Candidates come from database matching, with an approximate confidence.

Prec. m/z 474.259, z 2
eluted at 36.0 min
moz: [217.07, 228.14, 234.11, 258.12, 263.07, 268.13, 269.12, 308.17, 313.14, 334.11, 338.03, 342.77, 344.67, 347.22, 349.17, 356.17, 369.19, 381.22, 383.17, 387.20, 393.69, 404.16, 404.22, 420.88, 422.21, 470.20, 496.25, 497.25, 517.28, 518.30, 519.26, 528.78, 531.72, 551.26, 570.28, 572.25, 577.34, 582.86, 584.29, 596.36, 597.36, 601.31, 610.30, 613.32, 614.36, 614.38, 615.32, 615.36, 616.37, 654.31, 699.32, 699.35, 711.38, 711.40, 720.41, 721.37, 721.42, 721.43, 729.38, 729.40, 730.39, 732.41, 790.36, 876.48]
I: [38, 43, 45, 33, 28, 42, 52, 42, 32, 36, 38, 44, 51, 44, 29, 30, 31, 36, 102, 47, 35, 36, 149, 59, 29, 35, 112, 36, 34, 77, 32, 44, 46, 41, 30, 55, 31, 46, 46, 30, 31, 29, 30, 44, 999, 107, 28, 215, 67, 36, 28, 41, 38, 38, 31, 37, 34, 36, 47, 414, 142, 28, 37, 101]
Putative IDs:
1. AFDPLGLSK, probability 0.99
Formula: C44H70N10O13; Calculated mass: 946.5124 Da; Source protein: Chloroplast light-harvesting complex II protein Lhcbm3 (A4QPH9); Protein positions: 16-24
Labelled peaks:
| m/z | ion |
|---|---|
| 217.07 | y2-NH3 |
| 234.11 | y2 |
| 334.11 | b3 |
| 347.22 | y3 |
| 387.20 | y4-NH3 |
| 404.22 | y4 |
| 517.28 | y5 |
| 596.36 | y6-H2O |
| 597.36 | y6-NH3 |
| 601.31 | b6 |
| 614.36 | y6 |
| 711.40 | y7-H2O |
| 729.40 | y7 |
| 730.39 | y7 iso1 |
| 876.48 | y8 |

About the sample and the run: The biological material was derived from Euglena gracilis. Recorded for this sample: strain: NIES-48; material: cells; treatment: aerobic; medium: nitrogen-free modified Cramer-Myers medium pH 3.5; extract: K-epsilon-GG ubiquitin remnant peptide enrichment; method: timsTOF HT, 60 min gradient, DDA. Enzyme used for proteolysis: trypsin. Expect fragment mass errors of up to 0.5 m/z.